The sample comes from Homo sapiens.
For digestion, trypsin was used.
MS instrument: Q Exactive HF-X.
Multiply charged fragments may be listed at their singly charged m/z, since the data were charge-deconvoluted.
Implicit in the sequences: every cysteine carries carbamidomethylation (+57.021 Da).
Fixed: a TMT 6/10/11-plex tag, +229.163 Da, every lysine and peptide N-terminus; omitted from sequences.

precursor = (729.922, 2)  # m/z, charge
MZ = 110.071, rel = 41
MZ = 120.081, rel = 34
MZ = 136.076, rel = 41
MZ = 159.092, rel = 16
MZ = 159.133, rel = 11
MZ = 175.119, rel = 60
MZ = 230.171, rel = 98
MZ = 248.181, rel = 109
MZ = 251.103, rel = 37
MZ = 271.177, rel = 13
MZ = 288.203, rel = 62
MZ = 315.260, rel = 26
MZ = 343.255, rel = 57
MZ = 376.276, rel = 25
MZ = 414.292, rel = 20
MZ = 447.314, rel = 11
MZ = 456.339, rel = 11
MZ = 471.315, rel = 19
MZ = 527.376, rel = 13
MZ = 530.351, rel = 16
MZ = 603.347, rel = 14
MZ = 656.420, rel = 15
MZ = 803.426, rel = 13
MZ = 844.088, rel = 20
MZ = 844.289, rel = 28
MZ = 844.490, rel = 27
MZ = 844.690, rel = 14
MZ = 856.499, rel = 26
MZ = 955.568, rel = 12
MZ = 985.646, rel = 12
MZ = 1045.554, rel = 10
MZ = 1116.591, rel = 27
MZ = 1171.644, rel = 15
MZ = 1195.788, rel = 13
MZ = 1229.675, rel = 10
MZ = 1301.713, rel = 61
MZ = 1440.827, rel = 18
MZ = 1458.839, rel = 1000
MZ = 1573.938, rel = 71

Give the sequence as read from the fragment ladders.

The precursor at m/z 729.922, charge 2+, has a neutral mass of 1457.829 Da.

y ions in order from the C-terminus, measured from water plus a proton (19.018):
y1 175.119: +156.101 = R
y2 288.203: +113.084 = L/I
y(n) 603.347: +315.144 = residues left unassigned
y(n) 803.426: +200.079 = a gap (could be A + E, in either order)
y(n) 1045.554: +242.128 = a gap (could be E + L/I, in either order)
y(n) 1116.591: +71.037 = A
The last y ion falls 342.25 short of MH+, which corresponds to L/I with the terminal +229.16

We read the b series from the N-terminus, starting from a proton (1.007):
b1 343.255: +342.248 = L/I with the terminal +229.16
b2 414.292: +71.037 = A
b3 527.376: +113.084 = L/I
b4 656.420: +129.044 = E
b6 856.499: +200.079 = a gap (could be A + E, in either order)
b7 955.568: +99.069 = V
b9 1171.644: +216.076 = a gap (could be D + T, or E + S, in either order)
Subtracting water and the last b ion from MH+: 269.18 = a gap (could be L/I + R, in either order)

From these steps alone: LALE<gap 200.079>V<gap 216.076>LR. Read L as L or I.

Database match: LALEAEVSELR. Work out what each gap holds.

The gap of 200.079 is AE, calculated 200.080.
The gap of 216.076 is SE, calculated 216.075.
The peptide's calculated mass is 1457.829 Da.

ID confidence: very high
Peaks accounted for:
ion	m/z
y1	175.119
cleaved tag	230.171
y2-NH3	271.177
y2	288.203
a1	315.260
b1	343.255
b2	414.292
b3	527.376
y5	603.347
b4	656.420
y7	803.426
b6	856.499
b7	955.568
y9	1045.554
y10	1116.591
b9	1171.644
precursor	1458.839